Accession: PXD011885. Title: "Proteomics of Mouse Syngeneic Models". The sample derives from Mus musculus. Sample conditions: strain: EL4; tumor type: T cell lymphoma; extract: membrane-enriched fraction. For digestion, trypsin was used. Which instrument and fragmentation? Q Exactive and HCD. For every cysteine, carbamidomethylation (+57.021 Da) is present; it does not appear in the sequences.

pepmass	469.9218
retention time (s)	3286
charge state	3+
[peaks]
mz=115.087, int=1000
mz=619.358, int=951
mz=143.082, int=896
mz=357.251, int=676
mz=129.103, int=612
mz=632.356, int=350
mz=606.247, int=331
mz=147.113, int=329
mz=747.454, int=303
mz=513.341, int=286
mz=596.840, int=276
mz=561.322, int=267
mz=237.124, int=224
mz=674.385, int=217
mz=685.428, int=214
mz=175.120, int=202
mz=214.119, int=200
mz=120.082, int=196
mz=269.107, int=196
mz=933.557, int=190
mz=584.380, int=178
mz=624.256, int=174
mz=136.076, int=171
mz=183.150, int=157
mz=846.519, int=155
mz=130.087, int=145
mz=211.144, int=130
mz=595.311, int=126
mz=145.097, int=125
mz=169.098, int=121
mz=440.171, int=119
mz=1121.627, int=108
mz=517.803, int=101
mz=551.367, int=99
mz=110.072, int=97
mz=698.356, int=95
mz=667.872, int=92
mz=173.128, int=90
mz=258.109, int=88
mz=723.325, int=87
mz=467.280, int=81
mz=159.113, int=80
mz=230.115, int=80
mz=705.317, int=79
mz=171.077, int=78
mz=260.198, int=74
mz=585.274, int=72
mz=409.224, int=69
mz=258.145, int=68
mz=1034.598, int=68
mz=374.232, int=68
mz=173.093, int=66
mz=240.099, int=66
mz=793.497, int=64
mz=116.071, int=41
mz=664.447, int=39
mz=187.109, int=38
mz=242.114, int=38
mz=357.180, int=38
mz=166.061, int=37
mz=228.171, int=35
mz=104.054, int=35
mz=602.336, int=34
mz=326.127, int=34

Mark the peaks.
147.113 y1 +K, 260.198 y2 +L, 357.251 y3 +P, 513.341 y5 +GV, 584.380 y6 +A, 685.428 y7 +T, 269.107 b2 +MH, 326.127 b3 +G, 440.171 b5 +GG, 624.256 b7 +PS, 723.325 b8 +V, 129.103 y1-H2O, 130.087 y1-NH3, 1121.627 y13-H2O, 561.322 y13-H2O^2, 606.247 b7-H2O, 705.317 b8-H2O, 230.115 internal TAG, 242.114 internal GPS, 104.054 Imm-M, 110.072 Imm-H

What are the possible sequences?
MHGGGPSVTAGVPLK (confidence 99%)

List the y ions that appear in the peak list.
y1, y2, y3, y5, y6 and y7.

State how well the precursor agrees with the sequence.
Against the calculated m/z of 469.9186, the error is +6.8 ppm.